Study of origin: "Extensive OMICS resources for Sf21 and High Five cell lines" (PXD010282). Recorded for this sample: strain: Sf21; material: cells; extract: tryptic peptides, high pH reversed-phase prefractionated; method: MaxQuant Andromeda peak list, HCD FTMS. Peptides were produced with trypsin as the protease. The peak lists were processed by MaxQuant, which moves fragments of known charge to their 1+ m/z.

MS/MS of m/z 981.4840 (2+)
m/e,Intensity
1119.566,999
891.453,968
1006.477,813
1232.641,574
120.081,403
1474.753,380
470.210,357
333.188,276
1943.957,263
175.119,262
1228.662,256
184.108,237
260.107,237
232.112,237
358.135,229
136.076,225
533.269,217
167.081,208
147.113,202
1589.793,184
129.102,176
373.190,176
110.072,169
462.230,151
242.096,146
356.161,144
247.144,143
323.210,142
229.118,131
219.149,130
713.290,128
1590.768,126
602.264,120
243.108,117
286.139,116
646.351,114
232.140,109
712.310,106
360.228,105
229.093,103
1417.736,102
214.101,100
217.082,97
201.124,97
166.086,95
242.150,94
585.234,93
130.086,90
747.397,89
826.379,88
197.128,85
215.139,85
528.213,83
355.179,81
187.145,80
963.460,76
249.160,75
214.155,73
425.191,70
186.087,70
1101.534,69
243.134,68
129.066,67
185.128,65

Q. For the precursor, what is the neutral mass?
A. 1960.953 Da, calculated as (m/z − 1.00728) × 2.

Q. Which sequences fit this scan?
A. QMLDGGQIIDGSTLAETGR 99%

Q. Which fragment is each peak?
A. 1119.566 = y11 | 891.453 = y9 | 1006.477 = y10 | 1232.641 = y12 | 1474.753 = y15 | 470.210 = b4-H2O | 333.188 = y3 | 175.119 = y1 | 260.107 = b2 | 232.112 = a2 | 358.135 = internal DGGQ | 533.269 = y5 | 1589.793 = y16 | 373.190 = b3 | 462.230 = y4 | 242.096 = b2-H2O | 356.161 = b3-NH3 | 229.118 = internal LD | 713.290 = b7-NH3 | 602.264 = b6 | 243.108 = internal GGQ | 286.139 = internal LDG | 646.351 = y6 | 232.140 = y2 | 712.310 = b7-H2O | 1417.736 = y14 | 201.124 = internal LD-CO | 242.150 = internal QI | 585.234 = b6-NH3 | 747.397 = y7 | 826.379 = b8-NH3 | 197.128 = internal TL-H2O | 215.139 = internal TL | 528.213 = b5-NH3 | 355.179 = b3-H2O | 187.145 = internal TL-CO | 214.155 = internal QI-CO | 186.087 = internal GQ | 185.128 = internal LA

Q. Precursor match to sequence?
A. A theoretical m/z of 981.4835 puts the error at +0.5 ppm.